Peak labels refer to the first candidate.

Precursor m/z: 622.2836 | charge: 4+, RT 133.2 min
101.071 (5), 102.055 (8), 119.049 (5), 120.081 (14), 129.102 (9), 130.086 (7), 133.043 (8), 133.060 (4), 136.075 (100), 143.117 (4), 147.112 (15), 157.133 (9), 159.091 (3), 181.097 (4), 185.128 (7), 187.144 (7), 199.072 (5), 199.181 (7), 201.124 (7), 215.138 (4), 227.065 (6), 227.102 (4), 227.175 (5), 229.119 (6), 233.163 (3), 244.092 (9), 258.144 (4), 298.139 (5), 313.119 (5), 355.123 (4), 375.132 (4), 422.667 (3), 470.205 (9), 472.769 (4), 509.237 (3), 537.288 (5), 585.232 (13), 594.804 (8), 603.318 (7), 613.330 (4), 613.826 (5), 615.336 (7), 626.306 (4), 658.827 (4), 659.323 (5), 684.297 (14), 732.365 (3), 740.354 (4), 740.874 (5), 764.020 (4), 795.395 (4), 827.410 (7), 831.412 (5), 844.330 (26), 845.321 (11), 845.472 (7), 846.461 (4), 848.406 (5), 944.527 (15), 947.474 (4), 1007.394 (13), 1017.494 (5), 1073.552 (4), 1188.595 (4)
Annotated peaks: Q immonium (101.07) | E immonium (102.06) | F immonium (120.08) | y1-H2O (129.10) | y1-NH3 (130.09) | C(cam) immonium (133.04) | Y immonium (136.08) | y1 (147.11) | a2 (157.13) | b2 (185.13) | int. VE-CO (201.12) | int. VE (229.12) | int. DQ (244.09) | int. C[Carbamidomethyl]VD (375.13) | y6++ (422.67) | y3 (470.21) | b9++ (472.77) | b10++ (537.29) | y4 (585.23) | b11++ (594.80) | b12++ (658.83) | b12++ M+1 (659.32) | y5 (684.30) | b13++ (740.35) | y6 (844.33) | b9 (944.53) | y7 (1007.39) | b11 (1188.60)
Candidate sequences:
1. LAGQRFTAVEDQYYC[Carbamidomethyl]VDC[Carbamidomethyl]YK (firm, 99%)
Formula: C109H160N28O35S2; Monoisotopic mass: 2485.1042 Da; Error: +0.4 ppm; Backbone bonds with an ion: 11 of 19; Source protein: Four and a half LIM domains protein 1 (FHL1, Q13642); Position in protein: 195-214; Protein's organism: Homo sapiens; Order taken from the database: L1-A2, G3-V9, C18-Y19

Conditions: Material from Homo sapiens was analysed. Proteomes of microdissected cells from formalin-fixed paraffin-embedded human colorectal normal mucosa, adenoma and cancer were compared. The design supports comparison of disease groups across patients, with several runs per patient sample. Sample conditions: material: colorectal tissue, microdissected cells (FFPE); clinical group: normal mucosa. Enzymatic digestion was performed using trypsin. Tandem mass spectra were obtained by HCD.